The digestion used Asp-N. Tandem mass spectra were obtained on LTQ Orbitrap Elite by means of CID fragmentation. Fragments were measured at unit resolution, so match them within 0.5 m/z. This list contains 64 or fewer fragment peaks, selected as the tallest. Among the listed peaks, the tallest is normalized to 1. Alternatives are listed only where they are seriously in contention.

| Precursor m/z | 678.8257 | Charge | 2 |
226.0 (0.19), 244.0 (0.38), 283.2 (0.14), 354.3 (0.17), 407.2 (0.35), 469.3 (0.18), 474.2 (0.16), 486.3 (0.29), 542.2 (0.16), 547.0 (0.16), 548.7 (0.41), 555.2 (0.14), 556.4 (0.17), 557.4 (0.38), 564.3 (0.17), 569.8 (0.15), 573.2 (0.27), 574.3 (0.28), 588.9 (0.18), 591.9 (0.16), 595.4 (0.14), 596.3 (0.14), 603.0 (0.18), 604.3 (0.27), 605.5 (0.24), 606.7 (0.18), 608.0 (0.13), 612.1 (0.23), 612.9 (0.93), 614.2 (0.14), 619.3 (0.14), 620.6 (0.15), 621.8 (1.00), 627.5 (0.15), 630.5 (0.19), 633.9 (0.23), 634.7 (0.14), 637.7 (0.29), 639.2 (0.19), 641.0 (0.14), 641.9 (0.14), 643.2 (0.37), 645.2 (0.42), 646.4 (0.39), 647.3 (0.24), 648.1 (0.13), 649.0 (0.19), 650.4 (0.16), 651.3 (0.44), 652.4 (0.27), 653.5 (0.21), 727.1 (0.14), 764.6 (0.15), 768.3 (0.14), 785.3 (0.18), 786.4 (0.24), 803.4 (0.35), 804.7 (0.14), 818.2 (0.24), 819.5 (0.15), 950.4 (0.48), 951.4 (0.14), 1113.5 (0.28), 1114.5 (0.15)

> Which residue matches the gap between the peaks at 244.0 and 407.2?
The step is 163.2; tyrosine (Y) has residue mass 163.1 and matches it.

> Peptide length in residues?
Residue count: 11.

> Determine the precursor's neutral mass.
It comes to 1355.637 Da, via (m/z − 1.00728) × 2.

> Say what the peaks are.
486.3: y4 | 573.2: y5 | 803.4: y7 | 950.4: y8 | 1113.5: y9 | 557.4: y9++ | 621.8: y10++ | 244.0: b2 | 407.2: b3 | 548.7: b9++ | 612.9: b10++ | 555.2: y5-H2O | 785.3: y7-H2O | 226.0: b2-H2O | 951.4: y8 iso1 | 1114.5: y9 iso1

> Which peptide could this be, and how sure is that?
DQYFETSPKKN
Probability correct: 0.99

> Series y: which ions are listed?
y4, y5, y7, y8, y9 and y10.

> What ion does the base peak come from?
The ion y10++ accounts for m/z 621.8: the last 10 residues (QYFETSPKKN), charge 2+.

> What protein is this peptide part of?
Putative aminopeptidase C13A11.05 (SPAC13A11.05, Q09735), residues 54 to 64.